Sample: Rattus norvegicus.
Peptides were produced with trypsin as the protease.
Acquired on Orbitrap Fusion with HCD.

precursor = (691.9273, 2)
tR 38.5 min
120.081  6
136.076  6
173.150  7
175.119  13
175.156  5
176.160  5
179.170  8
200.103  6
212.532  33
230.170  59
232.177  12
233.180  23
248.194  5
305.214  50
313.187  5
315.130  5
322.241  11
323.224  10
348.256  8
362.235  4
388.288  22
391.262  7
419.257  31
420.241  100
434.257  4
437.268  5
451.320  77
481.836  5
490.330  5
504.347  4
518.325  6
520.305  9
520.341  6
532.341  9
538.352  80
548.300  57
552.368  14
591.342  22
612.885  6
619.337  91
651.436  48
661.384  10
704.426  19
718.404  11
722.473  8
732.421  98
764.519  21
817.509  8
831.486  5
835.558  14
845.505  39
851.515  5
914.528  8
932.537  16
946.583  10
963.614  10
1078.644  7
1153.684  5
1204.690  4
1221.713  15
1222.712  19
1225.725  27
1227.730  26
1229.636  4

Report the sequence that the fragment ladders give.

Taking the precursor at m/z 691.9273 with its charge of 2+, we get a neutral mass of 1381.840 Da.

y ions in order from the C-terminus, measured from water plus a proton (19.018):
y1 451.320: +432.302 = K(+304.21)
y2 538.352: +87.032 = S
y3 651.436: +113.084 = L/I
y4 764.519: +113.083 = L/I
y5 835.558: +71.039 = A
y6 963.614: +128.056 = Q
From the last y ion to the whole peptide (MH+): 419.23 = D with the terminal +304.21

b ladder (N-terminus first), start = proton (1.007):
b1 420.241: +419.234 = D with the terminal +304.21
b2 548.300: +128.059 = Q
b3 619.337: +71.037 = A
b4 732.421: +113.084 = L/I
b5 845.505: +113.084 = L/I
b6 932.537: +87.032 = S
Between the last b ion and the whole peptide (MH+ - H2O): 432.30 = K(+304.21)

We match the spectrum to [+304.2071]-DQALLSK[+304.2071], calculated mass 1381.843 Da. The masses do not tell L from I, so that choice is not read from the ladders.

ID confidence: near certain, 99%
Fragment assignments: b1 420.24; b4 732.42; b3 619.34; y2 538.35; y1 451.32; b2 548.30; whole tag 305.21; y3 651.44; b5 845.51; a3 591.34; y4 764.52; a4 704.43; b6 932.54; y5 835.56; y6 963.61; y6-NH3 946.58; a2 520.31; a5 817.51; b6-H2O 914.53; y2-H2O 520.34; int. QA 200.10; int. QAL 313.19